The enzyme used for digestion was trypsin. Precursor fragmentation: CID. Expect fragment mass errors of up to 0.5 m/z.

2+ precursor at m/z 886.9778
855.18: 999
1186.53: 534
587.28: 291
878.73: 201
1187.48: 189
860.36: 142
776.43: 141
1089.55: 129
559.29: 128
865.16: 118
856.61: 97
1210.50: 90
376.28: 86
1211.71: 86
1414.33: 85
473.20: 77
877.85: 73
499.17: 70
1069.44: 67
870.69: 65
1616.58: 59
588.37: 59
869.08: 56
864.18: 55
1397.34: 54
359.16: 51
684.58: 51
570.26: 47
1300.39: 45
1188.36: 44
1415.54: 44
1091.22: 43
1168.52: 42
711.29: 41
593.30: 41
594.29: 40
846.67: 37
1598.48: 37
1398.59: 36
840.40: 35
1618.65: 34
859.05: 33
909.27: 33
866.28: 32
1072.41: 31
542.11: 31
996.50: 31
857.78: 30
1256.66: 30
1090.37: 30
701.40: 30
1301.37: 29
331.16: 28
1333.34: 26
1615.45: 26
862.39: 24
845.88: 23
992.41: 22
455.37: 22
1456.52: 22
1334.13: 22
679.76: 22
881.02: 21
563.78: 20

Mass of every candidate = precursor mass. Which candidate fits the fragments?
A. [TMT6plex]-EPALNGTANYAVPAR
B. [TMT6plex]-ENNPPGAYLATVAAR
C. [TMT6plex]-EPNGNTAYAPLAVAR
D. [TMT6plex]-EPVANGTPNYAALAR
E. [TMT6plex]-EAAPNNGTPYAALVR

Option: B; peptide: [TMT6plex]-ENNPPGAYLATVAAR. Counting the matched b and y ions gives 3 for A, 17 for B, 5 for C, 3 for D and 4 for E.

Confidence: very high, 99%
Identified fragments: {"y7": 701.40, "y10": 992.41, "y11": 1089.55, "y12": 1186.53, "b1": 359.16, "b2": 473.20, "b3": 587.28, "b7": 909.27, "b8": 1072.41, "b10": 1256.66, "b12": 1456.52, "y5-H2O": 499.17, "a1": 331.16, "a3": 559.29, "p-NH3(2+)": 878.73, "y11+i": 1090.37, "y12+i": 1187.48}